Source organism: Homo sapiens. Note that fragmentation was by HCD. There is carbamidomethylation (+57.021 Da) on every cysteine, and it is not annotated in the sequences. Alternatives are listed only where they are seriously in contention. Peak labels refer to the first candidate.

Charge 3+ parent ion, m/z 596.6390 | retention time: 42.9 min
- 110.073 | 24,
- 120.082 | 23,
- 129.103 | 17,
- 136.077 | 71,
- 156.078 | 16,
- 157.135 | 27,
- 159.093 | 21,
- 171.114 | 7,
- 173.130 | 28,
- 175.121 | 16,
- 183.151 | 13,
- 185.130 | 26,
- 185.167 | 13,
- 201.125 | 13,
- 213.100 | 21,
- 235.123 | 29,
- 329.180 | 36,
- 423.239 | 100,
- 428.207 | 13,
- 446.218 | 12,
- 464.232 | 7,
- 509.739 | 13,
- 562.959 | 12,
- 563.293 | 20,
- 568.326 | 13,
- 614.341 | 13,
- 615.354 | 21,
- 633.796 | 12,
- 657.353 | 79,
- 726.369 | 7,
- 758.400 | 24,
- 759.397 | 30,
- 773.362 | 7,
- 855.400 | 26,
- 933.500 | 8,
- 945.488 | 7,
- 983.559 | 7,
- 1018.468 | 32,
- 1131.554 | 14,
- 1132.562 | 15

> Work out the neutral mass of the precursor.
1786.895 Da, where the mass equals 3 times (m/z − 1.00728).

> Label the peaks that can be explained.
y1+ +H (156.078); y2+ +G (213.100); y4+ +PL (423.239); y6+ +PH (657.353); y6++ (329.180); y8+ +YI (933.500); y15+++ (562.959); b5+ (464.232); b6+ +V (563.293); b7+ +Y (726.369); b8+ +E (855.400); b8++ (428.207); b9+ +Y (1018.468); b9++ (509.739); b10+ +I (1131.554); b5-H2O+ (446.218); a2+ (171.114); Imm-H (110.073); Imm-Y (136.077); b10+ M+1 (1132.562)

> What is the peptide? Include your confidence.
TPAGHVYEYIPHPLGH
Confidence: confident, 99%
Alternative assignments: n/a